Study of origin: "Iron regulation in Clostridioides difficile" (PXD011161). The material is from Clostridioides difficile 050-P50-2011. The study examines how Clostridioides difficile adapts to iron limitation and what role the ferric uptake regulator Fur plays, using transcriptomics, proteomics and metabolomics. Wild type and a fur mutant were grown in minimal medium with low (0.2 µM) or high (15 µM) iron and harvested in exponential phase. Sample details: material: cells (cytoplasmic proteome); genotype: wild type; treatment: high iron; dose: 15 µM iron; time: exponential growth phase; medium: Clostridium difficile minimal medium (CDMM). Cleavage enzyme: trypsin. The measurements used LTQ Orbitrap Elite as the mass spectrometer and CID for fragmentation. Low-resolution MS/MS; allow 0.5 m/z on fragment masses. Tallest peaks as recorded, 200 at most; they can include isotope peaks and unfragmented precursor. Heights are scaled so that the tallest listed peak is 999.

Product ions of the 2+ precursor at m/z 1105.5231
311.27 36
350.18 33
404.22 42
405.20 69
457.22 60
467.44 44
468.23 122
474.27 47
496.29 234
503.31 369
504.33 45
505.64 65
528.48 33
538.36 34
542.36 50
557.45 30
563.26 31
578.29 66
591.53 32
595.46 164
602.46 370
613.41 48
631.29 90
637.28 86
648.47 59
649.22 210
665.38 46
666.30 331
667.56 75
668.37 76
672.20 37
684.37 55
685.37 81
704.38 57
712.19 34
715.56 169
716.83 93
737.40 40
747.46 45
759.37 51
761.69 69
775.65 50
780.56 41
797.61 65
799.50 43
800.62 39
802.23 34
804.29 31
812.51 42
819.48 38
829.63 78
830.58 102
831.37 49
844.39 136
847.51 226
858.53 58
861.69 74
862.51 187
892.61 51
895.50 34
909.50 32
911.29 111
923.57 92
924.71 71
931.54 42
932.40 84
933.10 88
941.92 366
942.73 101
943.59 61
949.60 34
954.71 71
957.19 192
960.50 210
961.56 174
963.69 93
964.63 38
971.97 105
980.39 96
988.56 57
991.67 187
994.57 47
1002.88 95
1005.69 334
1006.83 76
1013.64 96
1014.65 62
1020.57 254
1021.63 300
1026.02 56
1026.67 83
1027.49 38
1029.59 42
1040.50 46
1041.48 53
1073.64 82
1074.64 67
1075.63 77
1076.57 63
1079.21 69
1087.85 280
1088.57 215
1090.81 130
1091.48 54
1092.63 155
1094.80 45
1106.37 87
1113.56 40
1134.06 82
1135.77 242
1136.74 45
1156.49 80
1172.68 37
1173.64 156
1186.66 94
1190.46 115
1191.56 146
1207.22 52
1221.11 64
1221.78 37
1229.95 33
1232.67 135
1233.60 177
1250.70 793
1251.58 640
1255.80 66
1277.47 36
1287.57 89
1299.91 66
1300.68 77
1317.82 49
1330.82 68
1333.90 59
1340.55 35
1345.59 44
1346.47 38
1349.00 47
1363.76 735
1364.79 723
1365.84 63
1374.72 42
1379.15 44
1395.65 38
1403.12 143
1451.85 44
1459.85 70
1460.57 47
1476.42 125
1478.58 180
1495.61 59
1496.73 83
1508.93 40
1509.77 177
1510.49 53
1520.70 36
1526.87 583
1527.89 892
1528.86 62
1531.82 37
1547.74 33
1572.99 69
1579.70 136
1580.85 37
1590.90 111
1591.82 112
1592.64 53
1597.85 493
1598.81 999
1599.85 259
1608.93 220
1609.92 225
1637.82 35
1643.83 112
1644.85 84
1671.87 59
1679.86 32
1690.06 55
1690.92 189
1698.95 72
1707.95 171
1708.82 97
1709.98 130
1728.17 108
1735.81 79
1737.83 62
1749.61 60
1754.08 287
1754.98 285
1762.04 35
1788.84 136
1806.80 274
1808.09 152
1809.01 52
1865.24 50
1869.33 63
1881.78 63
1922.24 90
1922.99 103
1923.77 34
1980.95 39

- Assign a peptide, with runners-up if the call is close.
  EAQQGVAYLDDGTM[Oxidation]IVVDGGR
Confidence in the match: very high, 99%

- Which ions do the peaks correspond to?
  311.27  b3-H2O
404.22  y4
457.22  b4
496.29  b5-H2O
503.31  y5
504.33  y5 isotope
595.46  b6-H2O
602.46  y6
613.41  b6
666.30  b7-H2O
684.37  b7
715.56  y7
819.48  a8
847.51  b8
862.51  y8
941.92  y18²⁺
960.50  b9
963.69  y9
964.63  y9 isotope
1005.69  y19²⁺
1020.57  y10
1075.63  b10
1076.57  b10 isotope
1135.77  y11
1136.74  y11 isotope
1172.68  b11-H2O
1173.64  b11-NH3
1232.67  y12-H2O
1250.70  y12
1251.58  y12 isotope
1363.76  y13
1364.79  y13 isotope
1509.77  y14-NH3
1526.87  y14
1590.90  b15-H2O
1597.85  y15
1608.93  b15
1609.92  b15 isotope
1690.92  b16-NH3
1707.95  b16
1708.82  b16 isotope
1754.08  y17
1754.98  y17 isotope

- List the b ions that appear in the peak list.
  b4, b6, b7, b8, b9, b10, b15 and b16.

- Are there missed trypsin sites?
  It has none.

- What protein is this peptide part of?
  Membrane protein (SAMEA1710456_03239, A0AAX3H391), residues 315 to 335; it is shared, with other genes numbering 2.

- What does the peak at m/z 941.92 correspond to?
  m/z 941.92 is due to y18²⁺, that is, the last 18 residues (QGVAYLDDGTMIVVDGGR), charge 2+.